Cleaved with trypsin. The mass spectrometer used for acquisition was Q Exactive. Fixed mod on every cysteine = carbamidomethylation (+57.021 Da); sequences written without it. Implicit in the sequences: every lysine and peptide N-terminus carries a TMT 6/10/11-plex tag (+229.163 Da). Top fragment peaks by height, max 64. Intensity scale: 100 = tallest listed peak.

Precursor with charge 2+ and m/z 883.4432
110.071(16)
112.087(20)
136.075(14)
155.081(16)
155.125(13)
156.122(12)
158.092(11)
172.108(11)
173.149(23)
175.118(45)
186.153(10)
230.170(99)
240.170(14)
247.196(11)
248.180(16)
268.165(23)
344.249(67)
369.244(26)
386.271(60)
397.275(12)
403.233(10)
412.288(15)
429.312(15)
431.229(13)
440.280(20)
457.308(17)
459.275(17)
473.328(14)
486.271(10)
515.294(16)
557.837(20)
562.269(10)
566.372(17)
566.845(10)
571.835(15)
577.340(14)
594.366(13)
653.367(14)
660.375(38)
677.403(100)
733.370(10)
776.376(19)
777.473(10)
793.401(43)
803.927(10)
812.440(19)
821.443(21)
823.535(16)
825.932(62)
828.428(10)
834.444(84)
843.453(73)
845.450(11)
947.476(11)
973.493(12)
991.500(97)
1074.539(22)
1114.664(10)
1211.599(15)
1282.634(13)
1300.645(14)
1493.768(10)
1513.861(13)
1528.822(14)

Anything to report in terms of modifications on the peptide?
Yes, phosphorylation on T4.

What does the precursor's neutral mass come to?
Multiplying (m/z − 1.00728) by 2 gives a neutral mass of 1764.872 Da.

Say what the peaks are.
{"y(1)": 175.12, "y(7)": 793.40, "y(9)": 991.50, "b(1)": 386.27, "b(2)": 457.31, "b(3)": 594.37, "y(1)-NH3": 158.09, "y(7)-NH3": 776.38, "y(10)-H3PO4": 1074.54, "y(11)-H3PO4": 1211.60, "y(12)-H3PO4": 1282.63, "b(2)-NH3": 440.28, "b(3)-NH3": 577.34, "b(4)-H3PO4": 677.40, "b(8)-H3PO4²⁺": 515.29, "b(9)-H3PO4²⁺": 571.84, "b(10)-H3PO4²⁺": 653.37, "a(2)": 429.31, "a(3)": 566.37, "precursor-H3PO4²⁺": 834.44, "internal PG": 155.08, "internal PGI": 268.17, "internal PGIY": 431.23, "internal PGIYM": 562.27, "imm(H)": 110.07, "imm(R-NH3)": 112.09, "imm(Y)": 136.08, "intact tag": 230.17}

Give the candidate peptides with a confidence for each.
RAHT(+79.97)PTPGIYMGR
Probability: 98%

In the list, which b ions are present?
b1, b2 and b3.